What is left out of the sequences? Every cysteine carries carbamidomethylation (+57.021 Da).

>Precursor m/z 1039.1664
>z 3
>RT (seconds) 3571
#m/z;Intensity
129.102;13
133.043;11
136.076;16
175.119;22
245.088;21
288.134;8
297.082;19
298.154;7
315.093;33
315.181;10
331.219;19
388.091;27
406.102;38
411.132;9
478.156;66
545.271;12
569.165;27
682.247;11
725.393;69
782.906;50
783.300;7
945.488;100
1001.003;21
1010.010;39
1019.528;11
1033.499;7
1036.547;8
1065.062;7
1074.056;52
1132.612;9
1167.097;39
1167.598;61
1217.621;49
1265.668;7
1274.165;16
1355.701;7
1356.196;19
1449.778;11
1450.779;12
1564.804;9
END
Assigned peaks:
175.119: y1
331.219: y2
1036.547: y8
1449.778: y13
725.393: y13²⁺
1564.804: y14
782.906: y14²⁺
945.488: y17²⁺
1010.010: y18²⁺
1074.056: y19²⁺
1167.097: y20²⁺
1217.621: y21²⁺
1274.165: y22²⁺
1355.701: y23²⁺
406.102: b3
569.165: b4
682.247: b5
783.300: b6
1019.528: y8-NH3
1132.612: y9-NH3
1001.003: y18-H2O²⁺
388.091: b3-H2O
288.134: int(TW)
315.181: int(WK)
411.132: int(SCY)
545.271: int(TWKE)
133.043: imm C(cam)
136.076: imm Y
1167.598: y20²⁺+i
1356.196: y23²⁺+i
1450.779: y13+i
Candidate sequences:
  (carb)-DSCYLTWKEPLDDGGSVITNYVVERR, 90%
Mods: carbamylation on the N-terminus | Formula: C135H207N37O46S | Theoretical neutral mass: 3114.4717 Da | Cleavages seen: 12 of 25 | Source protein: Titin (TTN, Q8WZ42) | Location: 18251-18276 | Precursor neutral mass: 3114.477 Da

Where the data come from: Organism(s): Homo sapiens. Recorded for this sample: clinical group: histologically normal; time: fetal; material: heart; extract: basic reversed-phase peptide fractionation; method: basic reversed-phase fractionation, LTQ Orbitrap Elite; fraction: 06. Digestion of the proteins employed trypsin. The fragments were produced by HCD.